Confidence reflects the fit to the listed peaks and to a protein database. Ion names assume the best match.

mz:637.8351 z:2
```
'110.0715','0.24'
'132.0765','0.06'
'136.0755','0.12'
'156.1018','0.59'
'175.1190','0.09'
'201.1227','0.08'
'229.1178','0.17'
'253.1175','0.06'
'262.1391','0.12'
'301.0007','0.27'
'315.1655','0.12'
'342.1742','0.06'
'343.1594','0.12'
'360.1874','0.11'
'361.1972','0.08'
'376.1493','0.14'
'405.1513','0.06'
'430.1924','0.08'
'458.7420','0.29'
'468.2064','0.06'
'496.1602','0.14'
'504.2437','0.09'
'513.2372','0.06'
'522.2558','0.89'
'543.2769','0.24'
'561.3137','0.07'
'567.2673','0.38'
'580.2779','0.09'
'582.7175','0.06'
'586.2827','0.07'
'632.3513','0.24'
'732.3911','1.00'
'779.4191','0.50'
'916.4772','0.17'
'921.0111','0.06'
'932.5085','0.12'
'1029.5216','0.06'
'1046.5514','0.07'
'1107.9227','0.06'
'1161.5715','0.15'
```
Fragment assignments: y2 +DK = 262.1391, y4 +PY = 522.2558, y6 +PL = 732.3911, y7 +K[Lactyl] = 932.5085, y8 +N = 1046.5514, y9 +D = 1161.5715, b2 +LD = 229.1178, b3 +N = 343.1594, b4 +K[Lactyl] = 543.2769, y4-H2O = 504.2437, y8-NH3 = 1029.5216, a2 = 201.1227, a3 = 315.1655, int PYD = 376.1493, int DNK[Lactyl] = 430.1924, int PLPYD = 586.2827, Imm-Y = 136.0755
Suggested sequence: LDNK[Lactyl]PLPYDK
Est. probability: 0.90
Next best: none
PTMs: lactylation on K4
Explained intensity: 49%
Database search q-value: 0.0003
Observed mass: 1273.656 Da
Order not shown by the fragments: P5-L6, P7-Y8, D9-K10

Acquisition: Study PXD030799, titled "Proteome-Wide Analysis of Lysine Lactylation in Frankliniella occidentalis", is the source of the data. The analysed material came from Frankliniella sp. BIOUG14947-G11. The digesting enzyme was trypsin. Instrument = Q Exactive HF; fragmentation = HCD.